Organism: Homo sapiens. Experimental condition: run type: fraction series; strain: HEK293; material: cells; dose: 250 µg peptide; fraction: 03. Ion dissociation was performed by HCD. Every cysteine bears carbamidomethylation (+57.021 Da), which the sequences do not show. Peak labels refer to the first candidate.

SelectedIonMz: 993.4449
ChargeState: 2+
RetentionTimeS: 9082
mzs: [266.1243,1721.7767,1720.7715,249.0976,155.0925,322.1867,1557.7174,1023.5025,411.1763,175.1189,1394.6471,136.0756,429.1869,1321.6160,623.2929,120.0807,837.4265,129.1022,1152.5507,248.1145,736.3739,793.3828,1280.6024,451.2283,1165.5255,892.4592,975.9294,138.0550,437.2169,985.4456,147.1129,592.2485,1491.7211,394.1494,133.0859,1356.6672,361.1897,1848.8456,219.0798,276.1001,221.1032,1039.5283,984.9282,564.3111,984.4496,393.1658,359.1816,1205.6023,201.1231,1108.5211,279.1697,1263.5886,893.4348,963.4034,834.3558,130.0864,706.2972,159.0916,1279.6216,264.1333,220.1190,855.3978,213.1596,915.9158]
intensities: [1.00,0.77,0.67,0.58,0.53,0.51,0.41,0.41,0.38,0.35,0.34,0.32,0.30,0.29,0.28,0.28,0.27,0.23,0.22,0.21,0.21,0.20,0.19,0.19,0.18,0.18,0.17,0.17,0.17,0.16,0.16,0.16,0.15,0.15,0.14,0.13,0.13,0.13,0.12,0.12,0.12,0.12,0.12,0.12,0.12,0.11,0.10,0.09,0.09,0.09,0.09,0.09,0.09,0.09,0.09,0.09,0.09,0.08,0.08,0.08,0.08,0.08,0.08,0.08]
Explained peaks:
- y2 +RF, 322.19
- y3 +D, 437.22
- y4 +W, 623.29
- y5 +L, 736.37
- y6 +T, 837.43
- y7 +W, 1023.50
- y8 +E, 1152.55
- y9 +Q, 1280.60
- y10 +N, 1394.65
- y11 +Y, 1557.72
- y12 +Y, 1720.77
- y13 +Q, 1848.85
- b2 +HQ, 266.12
- b3 +Y, 429.19
- b4 +Y, 592.25
- b5 +N, 706.30
- b6 +Q, 834.36
- b7 +E, 963.40
- y9-NH3, 1263.59
- y13-H2O^2, 915.92
- b2-H2O, 248.11
- b2-NH3, 249.10
- b3-H2O, 411.18
- precursor-H2O^2, 984.45
- precursor-NH3^2, 984.93
- F immonium, 120.08
- Y immonium, 136.08
- W immonium, 159.09
- y12 iso1, 1721.78
Sequence: HQYYNQEWTLWDRF
Assignment confidence: very high, 99%
Modifications: none
Molecular formula: C94H120N24O25
Precursor mass error: -5.2 ppm
Bond coverage: 12 of 13
From protein: Ubiquitin-like modifier-activating enzyme 1 (UBA1, P22314)
Protein's organism: Homo sapiens
Measured neutral mass: 1984.875 Da
Residues the ladder does not order: R13-F14